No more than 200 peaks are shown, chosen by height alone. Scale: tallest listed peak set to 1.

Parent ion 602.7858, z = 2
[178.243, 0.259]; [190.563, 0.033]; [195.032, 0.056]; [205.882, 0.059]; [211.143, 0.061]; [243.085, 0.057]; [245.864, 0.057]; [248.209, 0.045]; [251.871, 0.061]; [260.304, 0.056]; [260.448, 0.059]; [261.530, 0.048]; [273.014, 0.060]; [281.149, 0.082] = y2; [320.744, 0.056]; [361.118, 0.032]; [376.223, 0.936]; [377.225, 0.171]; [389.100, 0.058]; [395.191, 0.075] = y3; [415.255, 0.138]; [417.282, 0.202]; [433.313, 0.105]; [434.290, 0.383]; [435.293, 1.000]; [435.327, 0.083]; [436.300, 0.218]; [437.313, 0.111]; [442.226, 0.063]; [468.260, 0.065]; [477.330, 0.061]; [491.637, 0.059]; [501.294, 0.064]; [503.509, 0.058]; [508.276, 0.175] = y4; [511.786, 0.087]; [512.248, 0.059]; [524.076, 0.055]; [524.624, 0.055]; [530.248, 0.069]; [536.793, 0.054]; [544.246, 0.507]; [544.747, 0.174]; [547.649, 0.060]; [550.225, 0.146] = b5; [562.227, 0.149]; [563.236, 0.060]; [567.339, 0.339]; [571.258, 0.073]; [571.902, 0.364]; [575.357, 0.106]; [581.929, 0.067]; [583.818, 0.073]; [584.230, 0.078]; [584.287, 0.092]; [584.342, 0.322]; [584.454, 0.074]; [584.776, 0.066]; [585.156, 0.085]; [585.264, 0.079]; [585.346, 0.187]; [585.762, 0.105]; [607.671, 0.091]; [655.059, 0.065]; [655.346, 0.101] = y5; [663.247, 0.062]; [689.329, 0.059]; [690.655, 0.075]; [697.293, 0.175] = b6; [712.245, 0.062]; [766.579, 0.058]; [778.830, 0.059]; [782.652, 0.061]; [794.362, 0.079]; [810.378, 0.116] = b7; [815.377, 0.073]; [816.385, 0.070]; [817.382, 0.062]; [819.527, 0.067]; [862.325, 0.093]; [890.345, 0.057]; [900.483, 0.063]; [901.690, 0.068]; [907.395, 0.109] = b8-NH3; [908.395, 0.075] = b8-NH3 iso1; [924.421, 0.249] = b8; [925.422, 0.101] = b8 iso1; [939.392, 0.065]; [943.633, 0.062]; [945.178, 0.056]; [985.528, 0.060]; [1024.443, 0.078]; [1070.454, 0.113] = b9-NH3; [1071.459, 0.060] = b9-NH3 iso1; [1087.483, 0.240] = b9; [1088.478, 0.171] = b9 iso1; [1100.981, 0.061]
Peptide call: SAYNNFLNYV [0.99]
PTMs: none
Precursor error: +0.8 ppm
Intensity explained: 17%
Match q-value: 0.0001
Source protein: Baculoviral IAP repeat-containing protein 1 (NAIP, Q13075)
Protein's organism: Homo sapiens
Neutral mass: 1203.557 Da
Residues the ladder does not order: S1-N5

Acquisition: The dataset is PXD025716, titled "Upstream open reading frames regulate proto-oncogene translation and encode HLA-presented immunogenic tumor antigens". Sampled organism(s): Homo sapiens. The workflow contained no protease digestion step. Precursors were fragmented using CID.